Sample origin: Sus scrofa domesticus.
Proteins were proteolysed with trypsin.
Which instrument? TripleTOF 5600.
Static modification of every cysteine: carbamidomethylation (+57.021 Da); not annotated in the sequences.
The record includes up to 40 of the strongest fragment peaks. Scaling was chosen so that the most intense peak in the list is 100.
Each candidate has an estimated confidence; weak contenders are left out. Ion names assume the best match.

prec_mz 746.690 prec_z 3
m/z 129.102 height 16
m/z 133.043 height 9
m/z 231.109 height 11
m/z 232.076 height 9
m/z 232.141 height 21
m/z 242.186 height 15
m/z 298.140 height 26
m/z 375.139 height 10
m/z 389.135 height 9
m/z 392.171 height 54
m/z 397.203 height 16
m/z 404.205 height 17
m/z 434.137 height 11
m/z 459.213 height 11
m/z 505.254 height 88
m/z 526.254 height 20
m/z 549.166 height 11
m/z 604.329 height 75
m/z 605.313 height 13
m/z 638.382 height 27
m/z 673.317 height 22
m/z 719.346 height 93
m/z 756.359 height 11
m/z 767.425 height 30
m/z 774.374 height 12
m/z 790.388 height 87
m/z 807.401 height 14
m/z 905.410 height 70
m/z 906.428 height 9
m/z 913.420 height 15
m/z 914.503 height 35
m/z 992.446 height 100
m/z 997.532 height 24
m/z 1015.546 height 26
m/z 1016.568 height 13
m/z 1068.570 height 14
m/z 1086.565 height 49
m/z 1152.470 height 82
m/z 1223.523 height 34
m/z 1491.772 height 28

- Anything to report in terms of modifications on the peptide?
  Nope.

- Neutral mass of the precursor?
  Mass (neutral) 2237.048 Da, computed as (m/z − 1.00728) × 3.

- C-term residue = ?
  Arginine, i.e. R.

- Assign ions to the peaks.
  232.141 y2, 392.171 y3, 505.254 y4, 604.329 y5, 719.346 y6, 790.388 y7, 905.410 y8, 992.446 y9, 1152.470 y10, 1223.523 y11, 242.186 b2, 638.382 b6, 767.425 b7, 914.503 b8, 1015.546 b9, 1086.565 b10, 375.139 y3-NH3, 997.532 b9-H2O, 1068.570 b10-H2O, 232.076 internal AC, 298.140 internal PEA, 434.137 internal ACSD, 526.254 internal PEAVE, 673.317 internal PEAVEF, 133.043 immonium C(cam)

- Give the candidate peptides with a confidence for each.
  * KLPEAVEFTACSDADVLCGR - confident

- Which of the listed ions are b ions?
  b2, b6, b7, b8, b9 and b10.

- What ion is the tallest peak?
  Ion y9 is the peak at m/z 992.446: the last 9 residues (SDADVLCGR), charge 1+.

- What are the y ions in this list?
  y2, y3, y4, y5, y6, y7, y8, y9, y10 and y11.

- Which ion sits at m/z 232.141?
  The ion y2 gives the peak at m/z 232.141; it corresponds to the last 2 residues (GR), charge 1+.